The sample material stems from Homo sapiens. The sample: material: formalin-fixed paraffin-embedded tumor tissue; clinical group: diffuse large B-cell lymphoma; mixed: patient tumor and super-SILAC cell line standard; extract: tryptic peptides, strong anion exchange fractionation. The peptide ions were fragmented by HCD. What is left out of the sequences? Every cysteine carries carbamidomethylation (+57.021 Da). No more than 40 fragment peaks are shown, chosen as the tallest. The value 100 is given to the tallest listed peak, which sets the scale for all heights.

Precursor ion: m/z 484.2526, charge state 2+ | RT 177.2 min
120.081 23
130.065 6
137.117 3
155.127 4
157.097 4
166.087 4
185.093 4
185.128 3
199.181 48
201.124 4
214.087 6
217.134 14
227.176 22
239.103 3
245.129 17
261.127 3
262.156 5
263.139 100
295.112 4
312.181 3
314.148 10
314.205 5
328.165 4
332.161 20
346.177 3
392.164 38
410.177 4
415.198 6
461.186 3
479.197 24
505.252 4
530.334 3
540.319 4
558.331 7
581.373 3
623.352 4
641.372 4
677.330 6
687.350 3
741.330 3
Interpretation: LLSPFM[Oxidation]PF
How sure: 0.99
Modified residues: oxidation on M6
Elemental formula: C48H70N8O11S
Calculated monoisotopic mass: 966.4885 Da
Bond coverage: 5 of 7
Stretches of unproven order: P4-F5
Annotation:
120.081 23 immonium F
130.065 6 ?
137.117 3 ?
155.127 4 ?
157.097 4 int(SP-28)
166.087 4 y1
185.093 4 int(SP)
185.128 3 ?
199.181 48 a2
201.124 4 int(LS)
214.087 6 ?
217.134 14 ?
227.176 22 b2
239.103 3 ?
245.129 17 y2-18
261.127 3 ?
262.156 5 ?
263.139 100 y2
295.112 4 int(FM[Oxidation])
312.181 3 ?
314.148 10 int(SPF-18)
314.205 5 b3
328.165 4 ?
332.161 20 int(SPF)
346.177 3 y3-64
392.164 38 y3-18
410.177 4 y3
415.198 6 ?
461.186 3 ?
479.197 24 int(SPFM[Oxidation])
505.252 4 ?
530.334 3 a5
540.319 4 b5-18
558.331 7 b5
581.373 3 ?
623.352 4 ?
641.372 4 b6-64
677.330 6 y6-64
687.350 3 b6-18
741.330 3 y6